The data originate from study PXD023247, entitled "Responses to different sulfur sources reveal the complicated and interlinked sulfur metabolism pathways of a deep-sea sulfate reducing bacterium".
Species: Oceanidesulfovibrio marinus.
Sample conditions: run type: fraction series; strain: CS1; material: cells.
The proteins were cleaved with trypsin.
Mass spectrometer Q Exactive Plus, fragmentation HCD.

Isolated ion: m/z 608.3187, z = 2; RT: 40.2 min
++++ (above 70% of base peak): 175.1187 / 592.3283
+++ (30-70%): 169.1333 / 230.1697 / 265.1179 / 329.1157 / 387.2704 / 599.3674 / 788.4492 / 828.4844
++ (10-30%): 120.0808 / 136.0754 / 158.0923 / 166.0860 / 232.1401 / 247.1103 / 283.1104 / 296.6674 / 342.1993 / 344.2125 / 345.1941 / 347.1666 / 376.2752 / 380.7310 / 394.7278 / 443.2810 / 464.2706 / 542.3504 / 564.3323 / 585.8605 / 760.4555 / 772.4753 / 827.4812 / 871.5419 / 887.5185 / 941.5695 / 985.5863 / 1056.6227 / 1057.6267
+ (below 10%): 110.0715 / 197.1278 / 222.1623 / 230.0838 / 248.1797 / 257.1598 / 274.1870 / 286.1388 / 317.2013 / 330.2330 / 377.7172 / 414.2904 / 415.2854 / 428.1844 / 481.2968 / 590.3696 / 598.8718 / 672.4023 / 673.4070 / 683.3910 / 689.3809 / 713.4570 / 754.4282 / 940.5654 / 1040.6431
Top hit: [+229.1629]-SFQPVVM[+15.9949]Y [99%]
PTMs: a TMT 6/10/11-plex tag on the N-terminus and oxidation on M7 | Monoisotopic mass: 1214.6208 Da | Bonds covered: 6 of 7 | Source protein: Tripartite tricarboxylate transporter substrate binding protein (DQK91_02585, A0A6P1ZQS4) | Location: 113-120 | Species: Oceanidesulfovibrio marinus | Precursor neutral mass: 1214.623 Da
Marked peaks:
- 592.3283: b3
- 788.4492: b5
- 230.1697: tag ion
- 329.1157: y2
- 265.1179: y2-CH4SO
- 760.4555: a5
- 464.2706: b2
- 136.0754: immonium Y
- 887.5185: b6
- 564.3323: a3
- 120.0808: immonium F
- 689.3809: b4
- 428.1844: y3
- 317.2013: b1